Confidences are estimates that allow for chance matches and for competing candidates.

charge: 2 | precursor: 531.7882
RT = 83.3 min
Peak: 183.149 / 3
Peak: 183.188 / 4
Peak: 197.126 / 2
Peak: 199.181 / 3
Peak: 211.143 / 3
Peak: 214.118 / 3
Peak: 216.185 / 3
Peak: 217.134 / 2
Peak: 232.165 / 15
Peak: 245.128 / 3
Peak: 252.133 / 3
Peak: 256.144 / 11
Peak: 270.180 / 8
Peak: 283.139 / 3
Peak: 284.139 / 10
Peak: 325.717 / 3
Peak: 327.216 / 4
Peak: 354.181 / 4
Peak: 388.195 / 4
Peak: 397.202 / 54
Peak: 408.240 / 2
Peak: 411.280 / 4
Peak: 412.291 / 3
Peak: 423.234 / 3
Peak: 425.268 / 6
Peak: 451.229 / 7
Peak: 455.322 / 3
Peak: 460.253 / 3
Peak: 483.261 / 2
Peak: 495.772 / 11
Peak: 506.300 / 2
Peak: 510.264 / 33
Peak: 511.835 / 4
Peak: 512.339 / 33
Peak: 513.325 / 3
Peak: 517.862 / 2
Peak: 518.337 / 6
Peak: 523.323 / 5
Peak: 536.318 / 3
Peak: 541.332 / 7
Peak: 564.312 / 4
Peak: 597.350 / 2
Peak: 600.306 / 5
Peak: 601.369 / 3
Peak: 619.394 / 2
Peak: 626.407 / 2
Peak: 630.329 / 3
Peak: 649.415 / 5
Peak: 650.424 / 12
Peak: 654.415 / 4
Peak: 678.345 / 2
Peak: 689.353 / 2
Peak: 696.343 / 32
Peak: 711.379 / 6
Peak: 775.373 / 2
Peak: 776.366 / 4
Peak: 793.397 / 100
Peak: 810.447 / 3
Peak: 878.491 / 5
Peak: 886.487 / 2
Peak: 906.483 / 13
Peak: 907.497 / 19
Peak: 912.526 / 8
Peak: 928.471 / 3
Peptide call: (+43.01)-ILPWSTFR
Certainty: very strong, 99%
Mods: carbamylation on the N-terminus
Elemental formula: C51H75N13O12
Monoisotopic mass: 1061.5658 Da
Precursor error: -3.7 ppm
Intensity explained: 52%
Species: Homo sapiens
Neutral mass: 1061.562 Da
Peak assignments: y6 = 793.397, y6++ = 397.202, y4 = 510.264, y5 = 696.343, y7 = 906.483, int PW-CO = 256.144, int PW = 284.139, b2 = 270.180, y6-H2O++ = 388.195, y6-NH3 = 776.366, y3 = 423.234, int LP = 211.143, int LP-CO = 183.149

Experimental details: Sample species: Homo sapiens. Recorded for this sample: strain: BT-474; material: cultured breast cancer cells; extract: full proteome, hydrophilic strong anion exchange fractionation; fraction: 7. The sample was digested using trypsin. Fragment ions were generated by HCD.